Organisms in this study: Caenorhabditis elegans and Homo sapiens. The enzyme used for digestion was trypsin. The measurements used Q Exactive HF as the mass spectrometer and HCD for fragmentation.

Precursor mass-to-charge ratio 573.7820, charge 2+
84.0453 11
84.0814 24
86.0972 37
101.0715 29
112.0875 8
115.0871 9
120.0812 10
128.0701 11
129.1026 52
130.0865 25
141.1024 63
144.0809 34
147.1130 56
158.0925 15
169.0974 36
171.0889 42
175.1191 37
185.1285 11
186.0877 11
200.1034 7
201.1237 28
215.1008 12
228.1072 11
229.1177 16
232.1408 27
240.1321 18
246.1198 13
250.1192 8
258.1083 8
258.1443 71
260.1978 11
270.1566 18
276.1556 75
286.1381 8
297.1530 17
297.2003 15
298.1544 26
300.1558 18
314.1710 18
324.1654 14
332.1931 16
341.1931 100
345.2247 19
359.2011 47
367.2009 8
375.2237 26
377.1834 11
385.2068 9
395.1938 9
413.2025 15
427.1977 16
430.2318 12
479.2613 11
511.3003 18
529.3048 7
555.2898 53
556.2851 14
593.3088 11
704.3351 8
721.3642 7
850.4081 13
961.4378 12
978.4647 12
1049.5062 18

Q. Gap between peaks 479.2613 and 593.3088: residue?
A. A difference of 114.0475 is observed; it matches asparagine (N), residue mass 114.0429.

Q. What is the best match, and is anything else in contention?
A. PAQEQNFGQK
ID confidence: 0.99

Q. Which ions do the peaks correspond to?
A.
84.0453	imm E-H2O
84.0814	imm K-NH3
101.0715	imm Q
120.0812	imm F
129.1026	y1-H2O
130.0865	y1-NH3
141.1024	a2
147.1130	y1
169.0974	b2
258.1443	y2-NH3
297.1530	b3
332.1931	y3
479.2613	y4
593.3088	y5
704.3351	y6-NH3
721.3642	y6
850.4081	y7
961.4378	y8-NH3
978.4647	y8
1049.5062	y9

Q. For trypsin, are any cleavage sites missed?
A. No, none.